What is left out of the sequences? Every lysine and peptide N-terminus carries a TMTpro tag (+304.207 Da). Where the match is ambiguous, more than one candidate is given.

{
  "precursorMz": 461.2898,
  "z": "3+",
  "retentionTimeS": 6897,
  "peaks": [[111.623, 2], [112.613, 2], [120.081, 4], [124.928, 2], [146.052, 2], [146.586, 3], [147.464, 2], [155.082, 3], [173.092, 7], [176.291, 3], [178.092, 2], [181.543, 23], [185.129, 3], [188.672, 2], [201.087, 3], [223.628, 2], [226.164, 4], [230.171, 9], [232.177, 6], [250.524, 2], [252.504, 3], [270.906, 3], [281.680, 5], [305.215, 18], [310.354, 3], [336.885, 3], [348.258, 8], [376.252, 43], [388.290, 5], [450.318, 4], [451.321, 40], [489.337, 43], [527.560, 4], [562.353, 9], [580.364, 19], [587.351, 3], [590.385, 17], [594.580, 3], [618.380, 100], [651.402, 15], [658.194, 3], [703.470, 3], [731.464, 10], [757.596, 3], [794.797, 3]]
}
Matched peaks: {"AE-CO internal": 173.092, "IA internal": 185.129, "AE internal": 201.087, "y1++": 226.164, "y2-H2O++": 281.680, "whole tag": 305.215, "a1": 348.258, "b1": 376.252, "y1": 451.321, "b2": 489.337, "y2-H2O": 562.353, "y2": 580.364, "a3": 590.385, "b3": 618.380, "y3": 651.402, "a4": 703.470, "b4": 731.464}
Ranked matches: {"ALEIAEK": 0.95}
Modified residues: only the fixed ones
Precursor mass error: +0.2 ppm
Intensity explained: 76%
Source protein: Glycogen debranching enzyme (Agl, F8VPN4)
Order not shown by the fragments: none

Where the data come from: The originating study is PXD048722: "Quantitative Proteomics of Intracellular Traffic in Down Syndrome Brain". Sample organism: Mus musculus. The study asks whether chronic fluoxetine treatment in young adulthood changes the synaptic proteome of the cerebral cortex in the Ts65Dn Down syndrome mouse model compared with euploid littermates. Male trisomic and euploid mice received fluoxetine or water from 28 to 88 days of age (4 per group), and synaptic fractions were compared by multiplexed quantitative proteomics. Cortex synaptic (Triton-insoluble) fraction; urea/thiourea extraction, barocycler trypsin digestion, TMTpro 16plex labelling, high-pH reversed-phase fractionation with concatenation; nanoLC C18 on Orbitrap Eclipse with FAIMS (CV -45/-60/-75), HCD MS2. The digestion used trypsin.